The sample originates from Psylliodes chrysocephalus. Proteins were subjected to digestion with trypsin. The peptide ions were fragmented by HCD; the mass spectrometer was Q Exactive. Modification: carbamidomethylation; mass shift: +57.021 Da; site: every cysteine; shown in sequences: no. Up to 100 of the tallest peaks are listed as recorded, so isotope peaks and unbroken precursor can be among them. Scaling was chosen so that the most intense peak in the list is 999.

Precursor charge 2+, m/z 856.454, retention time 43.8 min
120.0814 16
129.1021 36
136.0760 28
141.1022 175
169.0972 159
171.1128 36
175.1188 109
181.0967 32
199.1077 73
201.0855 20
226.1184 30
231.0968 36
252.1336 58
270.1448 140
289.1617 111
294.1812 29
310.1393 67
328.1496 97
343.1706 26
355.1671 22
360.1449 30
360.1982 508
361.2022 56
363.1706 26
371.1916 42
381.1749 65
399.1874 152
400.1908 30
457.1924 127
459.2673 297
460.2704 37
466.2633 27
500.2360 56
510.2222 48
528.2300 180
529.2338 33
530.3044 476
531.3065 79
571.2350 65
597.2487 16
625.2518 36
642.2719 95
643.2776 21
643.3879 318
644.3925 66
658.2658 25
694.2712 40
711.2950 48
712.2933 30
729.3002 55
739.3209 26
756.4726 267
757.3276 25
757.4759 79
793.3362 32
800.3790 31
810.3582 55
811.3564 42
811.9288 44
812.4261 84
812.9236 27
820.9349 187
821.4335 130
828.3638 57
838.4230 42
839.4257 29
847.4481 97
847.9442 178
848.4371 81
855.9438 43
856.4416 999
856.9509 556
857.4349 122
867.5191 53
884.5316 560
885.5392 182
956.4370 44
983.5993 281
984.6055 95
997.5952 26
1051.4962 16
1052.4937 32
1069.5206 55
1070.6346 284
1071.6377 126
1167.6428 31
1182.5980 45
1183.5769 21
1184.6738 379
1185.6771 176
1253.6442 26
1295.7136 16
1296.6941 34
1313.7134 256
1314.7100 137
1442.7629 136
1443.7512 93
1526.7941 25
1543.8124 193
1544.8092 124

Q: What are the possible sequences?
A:
#1 APTEENSVQLLAVANR | 99%

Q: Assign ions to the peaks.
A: y_8 (884.5316); y_3 (360.1982); y_5 (530.3044); y_11 (1184.6738); y_6 (643.3879); y_4 (459.2673); y_10 (1070.6346); y_9 (983.5993); y_7 (756.4726); y_12 (1313.7134); y_14 (1543.8124); y_15 2+ (820.9349); y_8 isotope (885.5392); b_5 (528.2300); precursor-NH3 2+ (847.9442); y_11 isotope (1185.6771); a_2 (141.1022); b_2 (169.0972); b_4 (399.1874); b_3 (270.1448); y_12 isotope (1314.7100); y_13 (1442.7629); y_15 2+ isotope (821.4335); internal PTEE (457.1924); y_10 isotope (1071.6377); y_14 isotope (1544.8092); y_2 (289.1617); y_1 (175.1188); precursor-H2O 2+ (847.4481); internal PTE (328.1496); b_6 (642.2719); y_9 isotope (984.6055); y_15-NH3 2+ (812.4261); y_7 isotope (757.4759); y_5 isotope (531.3065); internal PT (199.1077); internal PTE-H2O (310.1393); y_6 isotope (644.3925); b_4-H2O (381.1749); internal PTEEN (571.2350); b_3-H2O (252.1336); a_5 (500.2360); y_3 isotope (361.2022); b_10 (1069.5206); b_7 (729.3002); b_8-H2O (810.3582); b_5-H2O (510.2222); b_7-H2O (711.2950); b_11 (1182.5980); b_9 (956.4370); y_15-H2O 2+ (811.9288); b_8-H2O isotope (811.3564); a_4 (371.1916); y_4 isotope (460.2704); internal AV (171.1128); b_6-NH3 (625.2518); internal TE (231.0968); y_12-NH3 (1296.6941); b_5 isotope (529.2338); internal PT-H2O (181.0967); b_10-NH3 (1052.4937); y_11-NH3 (1167.6428); b_7-H2O isotope (712.2933); b_4 isotope (400.1908); y_15-NH3 2+ isotope (812.9236); b_12 (1253.6442); y_3-NH3 (343.1706); y_14-NH3 (1526.7941); internal PTEENS (658.2658); b_6 isotope (643.2776); b_10-H2O (1051.4962); y_12-H2O (1295.7136)

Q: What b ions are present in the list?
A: b2, b3, b4, b5, b6, b7, b9, b10, b11 and b12.

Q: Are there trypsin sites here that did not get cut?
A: The peptide contains none.

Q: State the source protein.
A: Serpin domain-containing protein (PSYICH_LOCUS8965, A0A9P0GFL0), residues 17 to 32.

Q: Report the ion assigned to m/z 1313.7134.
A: You are looking at y_12 at m/z 1313.7134, which corresponds to the last 12 residues (ENSVQLLAVANR), charge 1+.